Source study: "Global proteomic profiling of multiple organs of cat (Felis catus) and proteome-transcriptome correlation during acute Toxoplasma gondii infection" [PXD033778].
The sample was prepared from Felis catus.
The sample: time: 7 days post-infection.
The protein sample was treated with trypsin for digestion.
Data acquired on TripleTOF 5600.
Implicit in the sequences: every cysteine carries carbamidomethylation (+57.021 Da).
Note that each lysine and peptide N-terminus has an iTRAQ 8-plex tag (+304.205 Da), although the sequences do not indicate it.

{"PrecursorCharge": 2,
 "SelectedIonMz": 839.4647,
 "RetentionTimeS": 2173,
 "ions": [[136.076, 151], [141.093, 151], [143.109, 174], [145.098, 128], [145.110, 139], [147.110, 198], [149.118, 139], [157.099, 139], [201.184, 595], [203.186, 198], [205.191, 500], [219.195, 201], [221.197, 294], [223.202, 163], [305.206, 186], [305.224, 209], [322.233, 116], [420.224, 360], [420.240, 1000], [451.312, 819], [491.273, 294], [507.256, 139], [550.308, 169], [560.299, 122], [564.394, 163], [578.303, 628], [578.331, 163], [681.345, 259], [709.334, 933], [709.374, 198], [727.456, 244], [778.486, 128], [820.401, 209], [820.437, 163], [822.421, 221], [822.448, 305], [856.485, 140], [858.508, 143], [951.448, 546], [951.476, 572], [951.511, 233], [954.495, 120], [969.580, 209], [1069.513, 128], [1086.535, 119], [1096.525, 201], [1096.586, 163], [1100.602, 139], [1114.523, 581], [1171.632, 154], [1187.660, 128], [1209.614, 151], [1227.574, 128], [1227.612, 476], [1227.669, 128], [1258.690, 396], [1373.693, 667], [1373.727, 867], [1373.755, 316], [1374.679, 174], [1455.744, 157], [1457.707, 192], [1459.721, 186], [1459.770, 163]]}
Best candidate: DSAMLEYLK
ID confidence: very high
Molecular formula: C61[13C]14H124N16[15N]2O22S | Calculated mass: 1676.9269 Da | Explained intensity: 42% | Bonds covered: 7 of 8 | Organism: Felis catus | Order not shown by the fragments: S2-A3
Peaks accounted for: Imm-Y (136.076); b1 (420.240); y1 (451.312); a3 (550.308); b3-H2O (560.299); y2 (564.394); b3 (578.303); a4 (681.345); b4 (709.334); y3 (727.456); b5 (822.421); y4 (856.485); b6 (951.476); y5 (969.580); a7 (1086.535); b7-H2O (1096.525); b7 (1114.523); b8-H2O (1209.614); b8 (1227.612); y8 (1258.690)